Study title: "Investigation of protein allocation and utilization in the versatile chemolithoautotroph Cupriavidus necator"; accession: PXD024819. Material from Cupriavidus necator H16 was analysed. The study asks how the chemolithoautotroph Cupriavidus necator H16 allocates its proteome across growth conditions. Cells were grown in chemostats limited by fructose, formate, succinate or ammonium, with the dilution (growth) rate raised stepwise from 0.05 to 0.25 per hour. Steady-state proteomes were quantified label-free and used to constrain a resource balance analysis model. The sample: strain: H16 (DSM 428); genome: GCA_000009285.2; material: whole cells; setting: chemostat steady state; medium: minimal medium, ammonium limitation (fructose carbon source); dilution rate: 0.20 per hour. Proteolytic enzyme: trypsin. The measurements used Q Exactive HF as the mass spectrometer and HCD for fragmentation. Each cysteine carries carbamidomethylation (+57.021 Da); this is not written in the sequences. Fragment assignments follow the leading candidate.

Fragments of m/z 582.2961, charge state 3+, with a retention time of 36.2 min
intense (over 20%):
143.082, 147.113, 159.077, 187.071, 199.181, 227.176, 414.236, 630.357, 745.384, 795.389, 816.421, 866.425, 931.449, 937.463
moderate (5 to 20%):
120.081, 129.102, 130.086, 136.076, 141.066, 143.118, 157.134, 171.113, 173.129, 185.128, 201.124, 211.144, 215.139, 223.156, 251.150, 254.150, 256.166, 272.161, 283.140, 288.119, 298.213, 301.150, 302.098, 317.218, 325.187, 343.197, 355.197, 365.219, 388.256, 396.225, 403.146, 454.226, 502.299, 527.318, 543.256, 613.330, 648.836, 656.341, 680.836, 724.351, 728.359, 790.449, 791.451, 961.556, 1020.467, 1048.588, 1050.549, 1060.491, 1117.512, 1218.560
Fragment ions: 147.113: y1, 317.218: y3, 388.256: y4, 502.299: y5, 630.357: y6, 745.384: y7, 816.421: y8, 931.449: y9, 1060.491: y10, 1117.512: y11, 1218.560: y12, 143.082: b2, 256.166: b3, 343.197: b4, 414.236: b5, 527.318: b6, 129.102: y1-H2O, 130.086: y1-NH3, 613.330: y6-NH3, 728.359: y7-NH3, 325.187: b4-H2O, 396.225: b5-H2O, 254.150: int AIS-H2O, 272.161: int AIS, 288.119: int TGE, 302.098: int GEN[+0.9840], 403.146: int TGEN[+0.9840]
Proposed peptide: AAISALTGEN[+0.9840]ADQNAGIK (99%)
Modifications: deamidation on N10 | Formula: C72H121N21O29 | Matched intensity: 43% | Measured neutral mass: 1743.866 Da | Stretches of unproven order: G16-I17